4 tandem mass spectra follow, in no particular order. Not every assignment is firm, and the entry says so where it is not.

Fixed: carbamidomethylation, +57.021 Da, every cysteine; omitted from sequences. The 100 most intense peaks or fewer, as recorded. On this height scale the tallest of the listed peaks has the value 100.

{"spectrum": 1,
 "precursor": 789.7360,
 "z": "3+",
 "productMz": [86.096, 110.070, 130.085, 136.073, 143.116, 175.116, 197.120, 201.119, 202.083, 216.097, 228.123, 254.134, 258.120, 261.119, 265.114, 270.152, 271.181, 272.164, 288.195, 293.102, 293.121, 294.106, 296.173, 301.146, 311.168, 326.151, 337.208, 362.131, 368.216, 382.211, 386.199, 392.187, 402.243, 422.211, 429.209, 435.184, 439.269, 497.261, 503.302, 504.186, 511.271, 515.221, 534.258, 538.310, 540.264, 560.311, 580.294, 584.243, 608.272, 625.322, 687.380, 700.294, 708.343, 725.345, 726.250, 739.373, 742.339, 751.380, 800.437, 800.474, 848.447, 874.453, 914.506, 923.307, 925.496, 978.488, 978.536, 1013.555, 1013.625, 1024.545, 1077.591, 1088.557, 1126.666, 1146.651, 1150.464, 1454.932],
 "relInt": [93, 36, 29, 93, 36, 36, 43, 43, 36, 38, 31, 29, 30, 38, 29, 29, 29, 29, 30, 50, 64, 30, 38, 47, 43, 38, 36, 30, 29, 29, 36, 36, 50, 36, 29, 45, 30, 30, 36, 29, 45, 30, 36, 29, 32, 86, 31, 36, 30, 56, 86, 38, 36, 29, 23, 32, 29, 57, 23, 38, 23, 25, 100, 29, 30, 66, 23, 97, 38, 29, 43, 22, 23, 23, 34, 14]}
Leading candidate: AAYEVSNLEQAIVNLTM(+15.99)TNIR picked at isotope +1 (30%); AAYEVSN(+0.98)LEQAIVNLTM(+15.99)TNIR (30%); AAYEVSNLEQ(+0.98)AIVNLTM(+15.99)TNIR (10%)
Either deamidation, or the instrument picked a heavier isotope.
Fragment assignments, taking the likeliest candidate: 175.116 -> y1, 402.243 -> y3, 503.302 -> y4, 751.380 -> y6, 978.488 -> y8, 1077.591 -> y9, 435.184 -> b4, 534.258 -> b5, 271.181 -> y2-NH3, 687.380 -> y6-CH4SO, 914.506 -> y8-CH4SO, 86.096 -> imm. L/I, 136.073 -> imm. Y

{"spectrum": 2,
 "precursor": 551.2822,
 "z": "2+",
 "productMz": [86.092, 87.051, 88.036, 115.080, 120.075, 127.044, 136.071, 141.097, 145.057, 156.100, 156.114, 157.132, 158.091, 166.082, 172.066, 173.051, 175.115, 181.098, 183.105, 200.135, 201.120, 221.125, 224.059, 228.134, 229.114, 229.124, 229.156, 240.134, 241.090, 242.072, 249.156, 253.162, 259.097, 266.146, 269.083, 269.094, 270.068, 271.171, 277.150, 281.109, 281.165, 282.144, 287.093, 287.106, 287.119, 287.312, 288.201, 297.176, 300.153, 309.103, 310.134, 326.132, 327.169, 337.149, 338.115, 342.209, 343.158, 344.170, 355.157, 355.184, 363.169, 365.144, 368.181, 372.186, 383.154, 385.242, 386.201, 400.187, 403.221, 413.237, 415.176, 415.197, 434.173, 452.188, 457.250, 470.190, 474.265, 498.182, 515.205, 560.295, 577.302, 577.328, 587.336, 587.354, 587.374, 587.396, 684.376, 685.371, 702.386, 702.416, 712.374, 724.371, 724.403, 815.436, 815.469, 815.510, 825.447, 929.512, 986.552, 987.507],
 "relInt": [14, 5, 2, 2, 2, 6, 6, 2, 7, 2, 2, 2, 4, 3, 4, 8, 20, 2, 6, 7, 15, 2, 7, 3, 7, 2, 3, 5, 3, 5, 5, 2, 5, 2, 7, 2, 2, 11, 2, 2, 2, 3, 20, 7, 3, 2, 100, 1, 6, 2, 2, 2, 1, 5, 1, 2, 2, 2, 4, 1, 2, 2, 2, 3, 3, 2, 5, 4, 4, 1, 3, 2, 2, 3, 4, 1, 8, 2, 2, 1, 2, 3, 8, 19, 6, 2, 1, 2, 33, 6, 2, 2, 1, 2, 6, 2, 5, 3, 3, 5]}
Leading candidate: N(+0.98)GNIDLADLR (70%); NGN(+0.98)IDLADLR (20%)
The doubt is over which residue is modified.
Fragment assignments, taking the likeliest candidate: 288.201 -> y2, 474.265 -> y4, 587.354 -> y5, 702.386 -> y6, 815.469 -> y7, 929.512 -> y8, 287.093 -> b3, 400.187 -> b4, 515.205 -> b5, 158.091 -> y1-NH3, 271.171 -> y2-NH3, 386.201 -> y3-NH3, 457.250 -> y4-NH3, 684.376 -> y6-H2O, 269.083 -> b3-H2O, 270.068 -> b3-NH3, 383.154 -> b4-NH3, 498.182 -> b5-NH3, 228.134 -> int(NI)

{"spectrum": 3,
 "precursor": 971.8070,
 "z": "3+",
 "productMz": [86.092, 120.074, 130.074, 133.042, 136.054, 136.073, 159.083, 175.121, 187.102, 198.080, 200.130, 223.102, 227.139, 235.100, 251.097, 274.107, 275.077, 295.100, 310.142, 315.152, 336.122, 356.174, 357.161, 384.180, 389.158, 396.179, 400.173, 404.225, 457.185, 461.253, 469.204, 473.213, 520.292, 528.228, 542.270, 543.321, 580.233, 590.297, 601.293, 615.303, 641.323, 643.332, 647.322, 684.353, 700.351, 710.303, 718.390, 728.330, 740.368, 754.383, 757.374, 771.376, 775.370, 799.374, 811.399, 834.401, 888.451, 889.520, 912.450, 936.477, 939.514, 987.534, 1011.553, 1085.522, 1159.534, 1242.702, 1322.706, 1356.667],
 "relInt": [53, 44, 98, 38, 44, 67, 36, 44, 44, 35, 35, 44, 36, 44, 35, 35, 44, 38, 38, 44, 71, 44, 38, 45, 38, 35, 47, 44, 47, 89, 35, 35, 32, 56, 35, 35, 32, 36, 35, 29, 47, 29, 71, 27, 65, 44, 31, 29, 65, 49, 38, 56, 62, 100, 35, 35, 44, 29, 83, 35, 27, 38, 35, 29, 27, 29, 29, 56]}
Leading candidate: TGLGDFHALVACGGFSYGDVLGAGEGWAK picked at isotope +1 (90%)
Modifications: only the fixed ones; Formula: C131H190N34O40S; Calculated mass: 2911.3599 Da; Cleavages seen: 10 of 28; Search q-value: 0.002
Fragment assignments: 404.225 -> y3, 461.253 -> y4, 590.297 -> y5, 647.322 -> y6, 775.370 -> y8, 888.451 -> y9, 987.534 -> y10, 728.330 -> b7, 799.374 -> b8, 912.450 -> b9, 315.152 -> y6-H2O 2+, 700.351 -> y7-H2O, 757.374 -> y8-H2O, 1085.522 -> y11-NH3, 771.376 -> a8, 457.185 -> int(GDFH), 133.042 -> imm. C(cam), 136.073 -> imm. Y

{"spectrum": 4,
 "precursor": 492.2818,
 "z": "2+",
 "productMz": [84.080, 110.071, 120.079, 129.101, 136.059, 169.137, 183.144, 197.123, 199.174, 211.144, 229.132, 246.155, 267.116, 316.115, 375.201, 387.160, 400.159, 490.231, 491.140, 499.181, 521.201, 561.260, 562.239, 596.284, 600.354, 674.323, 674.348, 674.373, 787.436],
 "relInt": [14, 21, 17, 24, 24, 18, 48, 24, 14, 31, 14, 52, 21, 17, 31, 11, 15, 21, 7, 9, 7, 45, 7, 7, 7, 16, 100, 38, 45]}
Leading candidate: VPIIADEAR (99%)
Modifications: none; Formula: C43H74N12O14; Calculated mass: 982.5447 Da; Cleavages seen: 6 of 8; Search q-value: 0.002
Fragment assignments: 246.155 -> y2, 375.201 -> y3, 490.231 -> y4, 561.260 -> y5, 674.348 -> y6, 787.436 -> y7, 229.132 -> y2-NH3, 169.137 -> a2, 211.144 -> int(PI), 316.115 -> int(ADE)

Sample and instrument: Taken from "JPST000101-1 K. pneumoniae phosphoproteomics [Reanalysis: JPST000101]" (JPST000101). Material from Klebsiella pneumoniae was analysed. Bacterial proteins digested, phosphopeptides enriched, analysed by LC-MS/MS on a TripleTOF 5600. Peptides were generated by digestion with trypsin. Instrument used: TripleTOF 5600.